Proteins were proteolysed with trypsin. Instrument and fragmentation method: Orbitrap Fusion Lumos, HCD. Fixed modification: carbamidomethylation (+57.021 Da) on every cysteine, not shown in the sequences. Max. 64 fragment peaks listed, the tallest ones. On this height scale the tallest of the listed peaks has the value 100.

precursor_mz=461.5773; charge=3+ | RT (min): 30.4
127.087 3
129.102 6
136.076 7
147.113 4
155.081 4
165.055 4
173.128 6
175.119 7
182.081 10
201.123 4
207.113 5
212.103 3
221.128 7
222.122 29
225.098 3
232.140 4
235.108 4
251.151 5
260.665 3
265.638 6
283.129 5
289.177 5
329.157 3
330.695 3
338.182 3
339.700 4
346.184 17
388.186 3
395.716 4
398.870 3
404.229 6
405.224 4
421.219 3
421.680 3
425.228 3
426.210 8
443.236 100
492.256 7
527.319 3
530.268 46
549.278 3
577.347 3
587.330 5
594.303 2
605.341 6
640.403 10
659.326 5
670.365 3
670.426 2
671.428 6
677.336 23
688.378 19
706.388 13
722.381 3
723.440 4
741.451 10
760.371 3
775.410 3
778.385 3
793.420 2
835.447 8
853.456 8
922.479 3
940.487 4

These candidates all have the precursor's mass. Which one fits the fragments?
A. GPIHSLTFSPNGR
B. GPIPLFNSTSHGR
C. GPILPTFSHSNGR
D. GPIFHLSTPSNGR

Best fit: A

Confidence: firm
Assigned peaks: [(127.087, "a2"), (155.081, "b2"), (173.128, "int SL-28"), (175.119, "y1"), (201.123, "int SL"), (207.113, "int FS-28"), (212.103, "int PN"), (222.122, "y4^2"), (225.098, "int HS"), (232.140, "y2"), (235.108, "int FS"), (251.151, "int IH"), (265.638, "y5^2"), (329.157, "y3-17"), (338.182, "int IHS"), (346.184, "y3"), (405.224, "b4"), (425.228, "y4-18"), (426.210, "y4-17"), (443.236, "y4"), (492.256, "b5"), (530.268, "y5"), (549.278, "y10-18^2"), (577.347, "a6"), (587.330, "b6-18"), (605.341, "b6"), (659.326, "y6-18"), (677.336, "y6"), (688.378, "b7-18"), (706.388, "b7"), (760.371, "y7-18"), (778.385, "y7"), (835.447, "b8-18"), (853.456, "b8"), (922.479, "b9-18"), (940.487, "b9")]